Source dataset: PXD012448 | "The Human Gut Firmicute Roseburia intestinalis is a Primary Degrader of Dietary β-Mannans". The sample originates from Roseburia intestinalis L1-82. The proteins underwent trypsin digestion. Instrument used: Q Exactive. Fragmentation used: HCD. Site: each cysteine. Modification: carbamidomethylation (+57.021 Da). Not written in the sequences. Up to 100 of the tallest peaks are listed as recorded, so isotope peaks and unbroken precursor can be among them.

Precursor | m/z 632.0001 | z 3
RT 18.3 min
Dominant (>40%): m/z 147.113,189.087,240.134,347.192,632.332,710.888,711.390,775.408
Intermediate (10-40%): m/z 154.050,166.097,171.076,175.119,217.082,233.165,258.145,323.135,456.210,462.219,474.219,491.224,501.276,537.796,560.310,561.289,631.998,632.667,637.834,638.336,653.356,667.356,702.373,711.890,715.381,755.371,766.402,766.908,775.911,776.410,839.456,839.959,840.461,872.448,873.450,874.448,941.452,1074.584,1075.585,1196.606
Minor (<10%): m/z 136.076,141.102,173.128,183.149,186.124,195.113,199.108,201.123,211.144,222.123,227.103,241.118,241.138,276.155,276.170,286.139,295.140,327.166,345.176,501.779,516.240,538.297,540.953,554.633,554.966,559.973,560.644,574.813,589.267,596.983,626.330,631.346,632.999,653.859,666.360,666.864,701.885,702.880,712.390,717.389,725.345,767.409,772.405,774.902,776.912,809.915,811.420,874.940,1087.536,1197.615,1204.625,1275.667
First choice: SEKEPLRIWGHVDAEK
Probability: 99%
Modifications: none | Precursor error: +2.1 ppm | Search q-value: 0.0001 | Protein's organism: Roseburia intestinalis | Precursor neutral mass: 1892.978 Da
Peak identities:
147.113: y1
183.149: internal PL-CO
189.087: a2
199.108: internal EP-CO
211.144: internal PL
217.082: b2
227.103: internal EP
258.145: y2-H2O
276.155: y2
286.139: b5^2
327.166: b3-H2O
345.176: b3
347.192: y3
456.210: b4-H2O
462.219: y4
474.219: b4
559.973: y14^3
560.310: y14^3 13C
560.644: y14^3 13C2
561.289: y5
631.998: prec^3
632.332: prec^3 13C
632.667: prec^3 13C2
632.999: prec^3 13C3
653.356: y11-H2O^2
653.859: y11-H2O^2 13C
667.356: b11^2
701.885: y12-H2O^2
702.373: y12-NH3^2
702.880: y12-NH3^2 13C
710.888: y12^2
711.390: y12^2 13C
711.890: y12^2 13C2
712.390: y12^2 13C3
755.371: y7
766.402: y13-H2O^2
766.908: y13-H2O^2 13C
767.409: y13-H2O^2 13C2
775.408: y13^2
775.911: y13^2 13C
776.410: y13^2 13C2
776.912: y13^2 13C3
809.915: b14^2
839.456: y14^2
839.959: y14^2 13C
840.461: y14^2 13C2
941.452: y8